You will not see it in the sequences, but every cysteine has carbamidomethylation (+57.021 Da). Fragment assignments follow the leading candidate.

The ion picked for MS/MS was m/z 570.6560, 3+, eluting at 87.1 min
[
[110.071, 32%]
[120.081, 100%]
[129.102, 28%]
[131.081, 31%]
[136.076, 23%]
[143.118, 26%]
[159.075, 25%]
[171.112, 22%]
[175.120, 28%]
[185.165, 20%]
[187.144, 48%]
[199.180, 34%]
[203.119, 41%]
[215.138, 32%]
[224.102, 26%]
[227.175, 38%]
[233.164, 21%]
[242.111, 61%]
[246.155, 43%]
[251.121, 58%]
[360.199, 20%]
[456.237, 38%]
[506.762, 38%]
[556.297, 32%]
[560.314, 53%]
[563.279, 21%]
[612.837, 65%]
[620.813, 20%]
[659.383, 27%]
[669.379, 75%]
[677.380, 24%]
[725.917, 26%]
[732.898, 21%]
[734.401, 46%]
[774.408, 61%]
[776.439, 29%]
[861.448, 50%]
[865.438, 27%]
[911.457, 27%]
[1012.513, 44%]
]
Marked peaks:
ion	m/z
y_1 +R	175.120
y_3 +AN	360.199
y_5 +SL	560.314
y_6 +V	659.383
y_7 +D	774.408
y_8 +H	911.457
y_8(2+)	456.237
y_9 +T	1012.513
y_9(2+)	506.762
y_10(2+) +V	556.297
y_11(2+) +L	612.837
y_12(2+) +L	669.379
y_13(2+) +L	725.917
y_14(2+) +T	776.439
b_2 +GT	159.075
b_3-H2O	242.111
a_2	131.081
internal-TL-CO	187.144
internal-LL-CO	199.180
internal-TL	215.138
internal-LL	227.175
imm(H)	110.071
Call: GTTLLLVTHDVSLANR
ID confidence: high, 99%
Lower-ranked matches: none
Modifications: none; Formula: C74H128N22O24; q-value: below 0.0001; Residues whose order the peaks leave open: G1-T2, S12-L13, A14-N15

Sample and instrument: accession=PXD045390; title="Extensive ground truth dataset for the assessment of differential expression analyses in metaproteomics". Proteolysis: trypsin. The mass spectrometer used was Orbitrap Exploris 480, with HCD as the fragmentation method.